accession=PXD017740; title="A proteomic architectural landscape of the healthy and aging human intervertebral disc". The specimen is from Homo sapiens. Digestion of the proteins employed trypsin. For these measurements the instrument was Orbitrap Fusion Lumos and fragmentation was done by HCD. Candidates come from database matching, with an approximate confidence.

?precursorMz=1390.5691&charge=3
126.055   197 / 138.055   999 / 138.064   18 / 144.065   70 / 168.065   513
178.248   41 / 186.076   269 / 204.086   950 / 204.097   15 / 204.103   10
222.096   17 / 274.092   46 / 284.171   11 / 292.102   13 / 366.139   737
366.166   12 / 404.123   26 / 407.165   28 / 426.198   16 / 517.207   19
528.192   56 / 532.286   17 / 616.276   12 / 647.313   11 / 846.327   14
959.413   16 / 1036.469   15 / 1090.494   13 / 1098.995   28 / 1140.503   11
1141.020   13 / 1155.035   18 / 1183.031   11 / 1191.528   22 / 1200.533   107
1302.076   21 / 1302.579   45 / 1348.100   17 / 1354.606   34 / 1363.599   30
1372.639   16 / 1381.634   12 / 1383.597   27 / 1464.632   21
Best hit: DQC[Carbamidomethyl]IVDDITYNVNDTFHK with an N-glycan of about 1972 Da, composition not settled, taking the precursor as the M+1 isotope peak
Assignment confidence: 90%
Other candidates: nothing close
Marked peaks:
138.055 → HexNAc fragment
144.065 → HexNAc fragment
168.065 → HexNAc-2H2O
186.076 → HexNAc-H2O
204.086 → HexNAc
284.171 → y2
366.139 → HexHexNAc
404.123 → b3
517.207 → b4
528.192 → Hex2HexNAc
532.286 → y4
616.276 → b5
647.313 → y5
846.327 → b7
959.413 → b8
1098.995 → Y0++
1200.533 → Y1++
1302.076 → Y2++
1302.579 → Y2++ iso1